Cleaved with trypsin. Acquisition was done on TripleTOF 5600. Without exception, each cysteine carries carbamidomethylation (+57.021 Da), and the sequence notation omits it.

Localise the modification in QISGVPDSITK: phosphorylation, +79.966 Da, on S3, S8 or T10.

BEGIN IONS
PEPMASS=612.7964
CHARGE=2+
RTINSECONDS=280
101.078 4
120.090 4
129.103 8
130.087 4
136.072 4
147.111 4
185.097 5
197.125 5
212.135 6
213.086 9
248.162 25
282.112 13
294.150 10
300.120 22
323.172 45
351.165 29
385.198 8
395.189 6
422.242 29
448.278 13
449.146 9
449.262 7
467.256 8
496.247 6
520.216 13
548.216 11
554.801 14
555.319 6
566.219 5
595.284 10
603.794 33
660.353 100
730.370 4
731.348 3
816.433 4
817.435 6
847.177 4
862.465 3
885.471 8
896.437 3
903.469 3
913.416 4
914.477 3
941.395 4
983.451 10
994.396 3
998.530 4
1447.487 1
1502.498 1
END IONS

The observation of y(4) at 448.278, y(6) at 660.353 and y(8) at 816.433 is consistent with S3 and inconsistent with S8. Ion evidence (y(2) at 248.162, y(4) at 448.278 and y(6) at 660.353) fits S3, not T10. The modification is located at S3, i.e. QIS(ph)GVPDSITK.

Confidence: very strong, 99%
Ions assigned: y(1) at 147.111 | y(2) at 248.162 | y(4) at 448.278 | y(6) at 660.353 | y(8) at 816.433 | y(9) at 983.451 | y(1)-18 at 129.103 | y(1)-17 at 130.087 | y(9)-98 at 885.471 | b(4)-17 at 449.146 | b(5)-98 at 467.256 | b(5)-17 at 548.216 | p-18^2 at 603.794 | internal PD at 213.086 | internal PDS at 300.120